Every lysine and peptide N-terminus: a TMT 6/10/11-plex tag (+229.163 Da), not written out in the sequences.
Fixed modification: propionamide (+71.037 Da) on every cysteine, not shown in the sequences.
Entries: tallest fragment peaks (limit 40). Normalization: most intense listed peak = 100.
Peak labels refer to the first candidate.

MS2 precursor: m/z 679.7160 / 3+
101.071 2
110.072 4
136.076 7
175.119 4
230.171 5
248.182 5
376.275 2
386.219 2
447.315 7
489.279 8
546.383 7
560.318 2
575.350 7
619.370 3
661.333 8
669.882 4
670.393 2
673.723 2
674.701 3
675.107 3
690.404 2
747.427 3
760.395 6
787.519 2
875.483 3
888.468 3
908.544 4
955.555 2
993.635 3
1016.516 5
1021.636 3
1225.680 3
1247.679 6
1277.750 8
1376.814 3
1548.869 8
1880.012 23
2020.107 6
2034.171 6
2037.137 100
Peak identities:
- y1, 175.12
- y4, 489.28
- y6, 661.33
- y7, 760.40
- y8, 888.47
- y9, 1016.52
- b3, 908.54
- b4, 1021.64
- b5 2+, 575.35
- b6, 1277.75
- b7, 1376.81
- b9, 1548.87
- a4, 993.64
- p-H2O 3+, 673.72
- p, 2037.14
- imm. Q, 101.07
- tag ion, 230.17
Best match: KFCIQQVGDVTNR
Assignment confidence: almost certain
Not ruled out: nothing close
Molecular formula: C83[13C]8H151N23[15N]2O25S
Backbone bonds with an ion: 7 of 12
Protein match: Receptor-type tyrosine-protein phosphatase alpha (Ptpra, P18052)
Position in protein: 409-421
Taxon: Mus musculus
Residues the ladder does not order: K1-C3, G8-D9, V10-N12

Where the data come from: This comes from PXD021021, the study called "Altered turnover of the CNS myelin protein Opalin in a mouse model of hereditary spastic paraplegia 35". The biological source of the sample is Mus musculus. Sample details: material: brain myelin; mixed conditions: wild type and FA2H knockout at 6, 13 and 17 months. The protease used was trypsin. Analysis was carried out on LTQ Orbitrap Velos. Where isotope peaks gave a fragment's charge, it was converted to its singly charged m/z.